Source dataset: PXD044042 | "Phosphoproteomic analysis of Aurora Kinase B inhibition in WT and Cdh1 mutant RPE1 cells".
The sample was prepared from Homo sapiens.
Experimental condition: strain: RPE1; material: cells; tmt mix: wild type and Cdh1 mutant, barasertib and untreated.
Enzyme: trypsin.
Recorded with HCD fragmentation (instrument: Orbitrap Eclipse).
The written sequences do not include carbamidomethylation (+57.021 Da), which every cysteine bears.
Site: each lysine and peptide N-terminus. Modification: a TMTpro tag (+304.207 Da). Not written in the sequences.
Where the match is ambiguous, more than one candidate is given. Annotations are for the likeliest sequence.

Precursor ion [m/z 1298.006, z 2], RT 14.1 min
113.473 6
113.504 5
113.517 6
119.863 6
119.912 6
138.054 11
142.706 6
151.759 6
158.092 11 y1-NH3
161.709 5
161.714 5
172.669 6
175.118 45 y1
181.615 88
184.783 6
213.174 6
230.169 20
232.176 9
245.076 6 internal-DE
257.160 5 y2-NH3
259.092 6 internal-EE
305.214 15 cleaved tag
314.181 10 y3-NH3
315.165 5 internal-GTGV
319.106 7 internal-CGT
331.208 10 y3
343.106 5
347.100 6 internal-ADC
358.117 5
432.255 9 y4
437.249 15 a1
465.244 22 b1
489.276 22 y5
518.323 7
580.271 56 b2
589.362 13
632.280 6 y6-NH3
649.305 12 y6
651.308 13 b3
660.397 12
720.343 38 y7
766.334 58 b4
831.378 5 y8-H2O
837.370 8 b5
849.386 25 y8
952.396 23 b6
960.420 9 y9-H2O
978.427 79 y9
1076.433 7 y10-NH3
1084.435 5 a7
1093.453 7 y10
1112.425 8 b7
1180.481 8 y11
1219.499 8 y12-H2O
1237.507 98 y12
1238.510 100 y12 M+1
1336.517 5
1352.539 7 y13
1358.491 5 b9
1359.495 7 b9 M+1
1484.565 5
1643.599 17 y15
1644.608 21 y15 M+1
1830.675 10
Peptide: CDADADCMDGSDEEACGTGVR, probability 99%
Modifications: only the fixed ones
Chemical formula: C91[13C]7H156N28[15N]2O44S4
Protein match: Prolow-density lipoprotein receptor-related protein 1 (LRP1, Q07954)